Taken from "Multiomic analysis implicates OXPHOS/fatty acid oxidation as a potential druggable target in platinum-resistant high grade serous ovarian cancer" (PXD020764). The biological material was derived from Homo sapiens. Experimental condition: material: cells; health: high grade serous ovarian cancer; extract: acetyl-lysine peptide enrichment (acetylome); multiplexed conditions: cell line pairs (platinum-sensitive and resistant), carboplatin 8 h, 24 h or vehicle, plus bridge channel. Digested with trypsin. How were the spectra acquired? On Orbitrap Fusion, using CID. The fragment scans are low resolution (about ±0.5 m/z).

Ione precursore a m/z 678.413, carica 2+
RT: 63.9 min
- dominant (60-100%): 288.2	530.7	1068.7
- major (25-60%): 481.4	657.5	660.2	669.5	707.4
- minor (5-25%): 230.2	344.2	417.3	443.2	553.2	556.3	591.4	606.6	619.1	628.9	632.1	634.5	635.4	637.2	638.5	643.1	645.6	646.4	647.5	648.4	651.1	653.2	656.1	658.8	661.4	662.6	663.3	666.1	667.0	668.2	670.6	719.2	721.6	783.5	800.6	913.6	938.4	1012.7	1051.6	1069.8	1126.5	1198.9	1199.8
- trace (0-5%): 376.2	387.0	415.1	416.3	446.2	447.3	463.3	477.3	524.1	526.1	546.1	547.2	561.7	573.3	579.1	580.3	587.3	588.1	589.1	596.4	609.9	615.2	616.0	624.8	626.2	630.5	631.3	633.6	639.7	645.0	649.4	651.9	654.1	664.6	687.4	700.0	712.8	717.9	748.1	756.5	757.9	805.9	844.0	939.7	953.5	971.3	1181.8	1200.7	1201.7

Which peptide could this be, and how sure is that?
[TMT6plex]-NVLINK[Acetyl]DIR
Posterior probability: 99%

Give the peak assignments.
* 288.2 = y2
* 344.2 = b1
* 443.2 = b2
* 556.3 = b3 or y4-17
* 573.3 = y4
* 591.4 = b8(2+)
* 687.4 = y5
* 800.6 = y6
* 913.6 = y7
* 1012.7 = y8
* 1051.6 = b7-17
* 1068.7 = b7
* 1069.8 = b7 iso1
* 1181.8 = b8

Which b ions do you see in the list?
b1, b2, b7 and b8.

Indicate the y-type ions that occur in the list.
y2, y4, y5, y6, y7 and y8.

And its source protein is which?
Calreticulin (CALR, P27797), residues 154 to 162.